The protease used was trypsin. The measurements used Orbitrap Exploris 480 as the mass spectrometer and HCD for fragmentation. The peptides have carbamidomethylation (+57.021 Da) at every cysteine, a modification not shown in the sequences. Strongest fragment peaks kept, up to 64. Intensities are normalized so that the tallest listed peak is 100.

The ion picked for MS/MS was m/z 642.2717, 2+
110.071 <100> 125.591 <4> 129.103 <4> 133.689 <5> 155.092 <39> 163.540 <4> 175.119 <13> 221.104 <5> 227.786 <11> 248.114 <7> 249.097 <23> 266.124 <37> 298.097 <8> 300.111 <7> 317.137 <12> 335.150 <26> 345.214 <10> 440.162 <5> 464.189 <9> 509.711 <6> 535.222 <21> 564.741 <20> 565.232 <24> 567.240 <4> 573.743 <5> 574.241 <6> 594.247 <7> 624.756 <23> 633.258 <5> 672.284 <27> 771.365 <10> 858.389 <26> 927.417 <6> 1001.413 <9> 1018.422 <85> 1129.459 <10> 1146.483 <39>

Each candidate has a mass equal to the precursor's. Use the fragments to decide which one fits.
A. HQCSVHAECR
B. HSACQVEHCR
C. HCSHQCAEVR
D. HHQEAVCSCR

Select A (HQCSVHAECR). Series b and y, matched ions: 12 for A, 4 for B, 4 for C and 4 for D.

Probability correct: 0.99
Annotation:
110.071	imm(H)
175.119	y1
248.114	b2-H2O
249.097	b2-NH3
266.124	b2
317.137	y2-H2O
335.150	y2
464.189	y3
509.711	y8++
535.222	y4
564.741	y9-H2O++
565.232	y9-NH3++
573.743	y9++
574.241	y9++ isotope
594.247	b5-H2O
633.258	precursor-H2O++
672.284	y5
771.365	y6
858.389	y7
1001.413	y8-NH3
1018.422	y8
1129.459	y9-NH3
1146.483	y9